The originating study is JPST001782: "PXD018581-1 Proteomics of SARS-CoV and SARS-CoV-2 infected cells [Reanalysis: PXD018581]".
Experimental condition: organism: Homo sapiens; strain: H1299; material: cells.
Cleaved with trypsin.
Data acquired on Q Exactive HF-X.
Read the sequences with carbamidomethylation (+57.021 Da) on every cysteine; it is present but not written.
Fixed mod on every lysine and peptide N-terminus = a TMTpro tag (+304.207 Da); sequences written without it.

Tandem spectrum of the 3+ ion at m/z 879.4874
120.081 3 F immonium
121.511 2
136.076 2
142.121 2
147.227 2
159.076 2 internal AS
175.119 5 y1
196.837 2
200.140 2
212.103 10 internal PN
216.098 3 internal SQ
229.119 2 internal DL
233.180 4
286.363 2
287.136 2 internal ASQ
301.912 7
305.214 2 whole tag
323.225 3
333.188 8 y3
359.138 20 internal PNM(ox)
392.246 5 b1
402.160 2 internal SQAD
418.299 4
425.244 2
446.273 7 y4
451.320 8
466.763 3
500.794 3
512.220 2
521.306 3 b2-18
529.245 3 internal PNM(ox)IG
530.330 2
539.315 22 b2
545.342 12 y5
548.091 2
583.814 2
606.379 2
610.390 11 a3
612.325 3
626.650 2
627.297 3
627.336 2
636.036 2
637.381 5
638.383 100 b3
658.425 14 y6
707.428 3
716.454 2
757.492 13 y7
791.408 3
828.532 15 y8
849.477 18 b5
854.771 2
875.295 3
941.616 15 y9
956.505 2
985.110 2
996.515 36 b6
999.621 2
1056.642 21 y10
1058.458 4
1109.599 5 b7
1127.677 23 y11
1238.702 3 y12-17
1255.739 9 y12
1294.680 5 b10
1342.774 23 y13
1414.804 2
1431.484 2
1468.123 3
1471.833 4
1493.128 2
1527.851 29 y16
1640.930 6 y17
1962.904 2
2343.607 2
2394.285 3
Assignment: SFVPNM(ox)IGGASQADLAVLVISAR [99%]
Mods: oxidation on M6
Molecular formula: C110[13C]7H195N29[15N]2O35S
Mass error: +2.9 ppm
Share of listed intensity explained: 80%
Cleavages seen: 18 of 22
Observed mass: 2635.440 Da
Order not shown by the fragments: P4-N5, G8-A10, S21-A22